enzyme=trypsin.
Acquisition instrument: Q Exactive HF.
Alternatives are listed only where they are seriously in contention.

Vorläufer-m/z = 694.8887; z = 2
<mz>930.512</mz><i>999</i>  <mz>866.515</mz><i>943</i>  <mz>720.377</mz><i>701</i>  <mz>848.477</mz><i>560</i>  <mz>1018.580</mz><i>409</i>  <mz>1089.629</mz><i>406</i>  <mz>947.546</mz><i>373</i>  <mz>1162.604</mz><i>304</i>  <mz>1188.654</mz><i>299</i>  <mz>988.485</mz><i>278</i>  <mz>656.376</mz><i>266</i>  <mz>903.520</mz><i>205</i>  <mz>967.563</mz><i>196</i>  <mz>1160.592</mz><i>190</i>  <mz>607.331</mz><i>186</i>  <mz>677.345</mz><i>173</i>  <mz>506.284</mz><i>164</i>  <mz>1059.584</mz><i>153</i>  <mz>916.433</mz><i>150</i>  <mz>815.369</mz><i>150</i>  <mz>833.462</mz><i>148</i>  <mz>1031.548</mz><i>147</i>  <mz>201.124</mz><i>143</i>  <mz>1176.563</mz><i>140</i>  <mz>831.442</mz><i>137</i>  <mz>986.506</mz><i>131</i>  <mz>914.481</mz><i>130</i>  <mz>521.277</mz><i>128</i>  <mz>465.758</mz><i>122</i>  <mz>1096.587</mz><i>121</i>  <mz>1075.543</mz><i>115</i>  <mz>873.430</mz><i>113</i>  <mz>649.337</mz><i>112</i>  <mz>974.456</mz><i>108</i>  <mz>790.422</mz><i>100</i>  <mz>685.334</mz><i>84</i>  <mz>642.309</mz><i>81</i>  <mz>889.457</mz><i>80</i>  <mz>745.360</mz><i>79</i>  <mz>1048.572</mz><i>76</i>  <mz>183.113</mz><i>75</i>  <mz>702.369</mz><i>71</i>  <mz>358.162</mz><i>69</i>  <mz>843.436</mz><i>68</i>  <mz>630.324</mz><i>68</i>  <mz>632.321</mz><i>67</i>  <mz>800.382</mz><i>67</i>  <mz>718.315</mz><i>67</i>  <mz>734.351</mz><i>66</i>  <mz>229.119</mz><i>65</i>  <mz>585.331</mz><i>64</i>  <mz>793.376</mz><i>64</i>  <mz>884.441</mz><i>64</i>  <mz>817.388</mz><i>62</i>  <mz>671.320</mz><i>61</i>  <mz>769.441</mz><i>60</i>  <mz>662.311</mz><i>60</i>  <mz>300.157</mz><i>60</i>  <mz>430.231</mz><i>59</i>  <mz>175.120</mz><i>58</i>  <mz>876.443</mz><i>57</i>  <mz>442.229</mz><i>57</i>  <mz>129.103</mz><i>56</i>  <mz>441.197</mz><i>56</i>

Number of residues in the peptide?
The peptide is 13 residues long.

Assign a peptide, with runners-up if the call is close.
AEVAAVQLTPHPR (0.99)

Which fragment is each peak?
- y1 +R, 175.12
- y4 +PHP, 506.28
- y5 +T, 607.33
- y7 +QL, 848.48
- y8 +V, 947.55
- y9 +A, 1018.58
- y10 +A, 1089.63
- b3 +AEV, 300.16
- b5 +AA, 442.23
- y7-NH3, 831.44
- y8-NH3, 930.51
- y8-NH3^2+, 465.76

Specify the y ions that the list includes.
y1, y4, y5, y7, y8, y9 and y10.

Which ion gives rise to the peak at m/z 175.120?
At m/z 175.120: y1, corresponding to the last residue (R), charge 1+.

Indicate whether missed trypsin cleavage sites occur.
There are none.

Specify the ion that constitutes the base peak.
The annotation at m/z 930.512 is y8-NH3, which stands for the last 8 residues (VQLTPHPR), charge 1+ after loss of ammonia.